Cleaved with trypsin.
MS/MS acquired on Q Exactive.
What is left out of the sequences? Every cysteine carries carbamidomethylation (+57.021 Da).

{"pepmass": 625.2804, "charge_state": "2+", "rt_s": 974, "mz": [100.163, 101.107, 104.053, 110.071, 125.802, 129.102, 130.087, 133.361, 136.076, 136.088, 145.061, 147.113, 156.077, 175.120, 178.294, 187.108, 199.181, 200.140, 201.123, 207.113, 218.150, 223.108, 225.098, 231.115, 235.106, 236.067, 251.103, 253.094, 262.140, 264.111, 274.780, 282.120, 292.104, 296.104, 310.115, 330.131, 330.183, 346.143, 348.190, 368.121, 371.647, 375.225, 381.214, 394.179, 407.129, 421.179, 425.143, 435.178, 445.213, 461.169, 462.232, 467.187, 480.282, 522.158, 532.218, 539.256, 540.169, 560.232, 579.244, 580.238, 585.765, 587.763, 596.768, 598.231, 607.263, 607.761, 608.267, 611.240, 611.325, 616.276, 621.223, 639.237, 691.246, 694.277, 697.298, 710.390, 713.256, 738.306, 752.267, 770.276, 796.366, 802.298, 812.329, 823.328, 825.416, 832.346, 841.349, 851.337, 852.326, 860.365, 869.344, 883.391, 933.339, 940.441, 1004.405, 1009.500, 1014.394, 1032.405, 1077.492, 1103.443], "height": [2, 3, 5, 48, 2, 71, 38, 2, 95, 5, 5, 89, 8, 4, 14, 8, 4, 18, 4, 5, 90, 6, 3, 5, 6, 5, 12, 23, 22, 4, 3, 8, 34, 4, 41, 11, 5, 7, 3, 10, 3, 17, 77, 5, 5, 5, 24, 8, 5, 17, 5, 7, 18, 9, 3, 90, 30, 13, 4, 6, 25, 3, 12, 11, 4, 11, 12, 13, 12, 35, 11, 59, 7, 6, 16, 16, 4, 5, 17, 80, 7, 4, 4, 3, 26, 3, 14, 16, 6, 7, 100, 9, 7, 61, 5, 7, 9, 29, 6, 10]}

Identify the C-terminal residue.
The residue is lysine (K).

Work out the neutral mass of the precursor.
Subtract 1.00728 from the m/z and multiply the result by 2: 1248.546 Da.

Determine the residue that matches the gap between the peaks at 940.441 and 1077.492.
The gap is 137.051, which matches histidine (H), residue mass 137.059.

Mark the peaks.
147.113 y1 +K, 218.150 y2 +A, 381.214 y3 +Y, 480.282 y4 +V, 611.325 y5 +M, 710.390 y6 +V, 825.416 y7 +D, 940.441 y8 +D, 1077.492 y9 +H, 539.256 y9^2+, 596.768 y10^2+ +D, 310.115 b3 +GDH, 425.143 b4 +D, 540.169 b5 +D, 639.237 b6 +V, 770.276 b7 +M, 869.344 b8 +V, 435.178 b8^2+, 1032.405 b9 +Y, 1103.443 b10 +A, 129.102 y1-H2O, 130.087 y1-NH3, 200.140 y2-H2O, 201.123 y2-NH3, 587.763 y10-H2O^2+, 292.104 b3-H2O, 407.129 b4-H2O, 522.158 b5-H2O, 621.223 b6-H2O, 752.267 b7-H2O, 851.337 b8-H2O, 1014.394 b9-H2O, 145.061 a2, 282.120 a3, 611.240 a6, 841.349 a8, 616.276 prec-H2O^2+, 207.113 internal-YA-CO, 225.098 internal-DH-CO, 231.115 internal-VM, 235.106 internal-YA, 253.094 internal-DH, 330.131 internal-DDV, 330.183 internal-VMV, 346.143 internal-DVM, 368.121 internal-DHD, 394.179 internal-MVY, 445.213 internal-DVMV, 461.169 internal-DDVM, 467.187 internal-HDDV, 101.107 imm(K), 104.053 imm(M), 110.071 imm(H), 136.076 imm(Y)

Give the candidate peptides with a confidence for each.
GDHDDVMVYAK - 0.99

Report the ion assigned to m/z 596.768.
The signal at m/z 596.768 corresponds to y10^2+, namely the last 10 residues (DHDDVMVYAK), charge 2+.

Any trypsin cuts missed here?
No missed sites.

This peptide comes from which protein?
DNA replication complex GINS protein SLD5 (sld-5, Q9U2W9), residues 164 to 174.